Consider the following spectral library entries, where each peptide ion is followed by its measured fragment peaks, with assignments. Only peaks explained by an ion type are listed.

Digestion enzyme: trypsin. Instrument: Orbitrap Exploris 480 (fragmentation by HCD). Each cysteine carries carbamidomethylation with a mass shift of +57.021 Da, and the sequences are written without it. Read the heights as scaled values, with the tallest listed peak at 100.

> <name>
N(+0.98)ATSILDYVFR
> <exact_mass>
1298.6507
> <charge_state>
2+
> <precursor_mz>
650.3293
M/Z	Rel. Int.	label
812.4286	100	y6
1012.5460	49	y8
699.3474	48	y5
925.5153	33	y7
584.3152	30	y4
187.0706	28	b2
120.0805	28	imm F
159.0761	24	a2
357.1403	22	b4-H2O
288.1190	15	b3
1113.5862	14	y9
175.1192	14	y1
470.2227	13	b5-H2O
173.1277	9	int(SI-CO)
322.1855	9	y2
189.0861	8	int(TS)
201.1235	8	int(SI)
270.1075	8	b3-H2O
488.2333	7	b5
136.0755	7	imm Y
171.0765	5	int(TS-H2O)
375.1476	5	b4
260.1236	5	a3
Est. probability: 99%

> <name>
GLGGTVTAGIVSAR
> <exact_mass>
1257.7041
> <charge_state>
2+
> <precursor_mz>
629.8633
M/Z	Rel. Int.	label
228.1338	100	b3
774.4462	99	y8
143.1177	82	a2
171.1127	49	b2
602.3610	44	y6
175.1187	42	y1
873.5170	41	y9
673.3998	38	y7
467.2622	15	b6-H2O
432.2585	12	y4
974.5647	12	y10
368.1898	9	b5-H2O
Est. probability: 99%